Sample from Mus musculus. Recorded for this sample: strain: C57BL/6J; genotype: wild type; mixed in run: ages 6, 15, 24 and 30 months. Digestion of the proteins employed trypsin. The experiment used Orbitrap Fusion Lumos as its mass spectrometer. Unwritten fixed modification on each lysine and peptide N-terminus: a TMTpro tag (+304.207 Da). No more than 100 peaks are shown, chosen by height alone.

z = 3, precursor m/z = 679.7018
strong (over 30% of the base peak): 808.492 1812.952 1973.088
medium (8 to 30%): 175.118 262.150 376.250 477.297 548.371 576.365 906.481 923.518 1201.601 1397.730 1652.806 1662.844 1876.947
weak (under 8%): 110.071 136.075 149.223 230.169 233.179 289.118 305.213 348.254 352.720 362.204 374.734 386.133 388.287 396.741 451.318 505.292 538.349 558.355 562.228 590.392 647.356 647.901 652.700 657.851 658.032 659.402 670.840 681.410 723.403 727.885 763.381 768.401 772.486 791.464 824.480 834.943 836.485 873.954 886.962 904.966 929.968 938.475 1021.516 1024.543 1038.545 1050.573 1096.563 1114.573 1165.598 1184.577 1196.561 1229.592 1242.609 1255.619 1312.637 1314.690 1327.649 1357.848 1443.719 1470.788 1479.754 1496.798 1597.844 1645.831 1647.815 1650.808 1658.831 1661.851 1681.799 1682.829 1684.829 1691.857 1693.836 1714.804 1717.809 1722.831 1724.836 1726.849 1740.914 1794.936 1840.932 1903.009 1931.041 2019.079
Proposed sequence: ATVM[Oxidation]LYDDSNKR, 0.99
Chemical formula: C75[13C]14H147N19[15N]4O28S
Monoisotopic mass: 2036.0858 Da
Explained intensity: 40%
Protein match: Vasodilator-stimulated phosphoprotein (Vasp, P70460)
Protein positions: 11-22
Explained peaks:
imm Y 136.075
y1 175.118
whole tag 305.213
a1 348.254
y3-NH3^2 352.720
b1 376.250
b2 477.297
a3 548.371
b3-H2O 558.355
b3 576.365
y2-NH3 590.392
y8^2 657.851
b4-CH4SO 659.402
b4 723.403
b5-CH4SO 772.486
y4-NH3 791.464
y4 808.492
b5 836.485
y5 923.518
y6-NH3 1021.516
y6 1038.545
b7-CH4SO 1050.573
b7-H2O 1096.563
b7 1114.573
b8-CH4SO 1165.598
y7-NH3 1184.577
y7 1201.601
b8 1229.592
y8 1314.690
y9-CH4SO 1397.730
y9-H2O 1443.719
y10-CH4SO 1496.798
y11-CH4SO 1597.844
y11 1661.851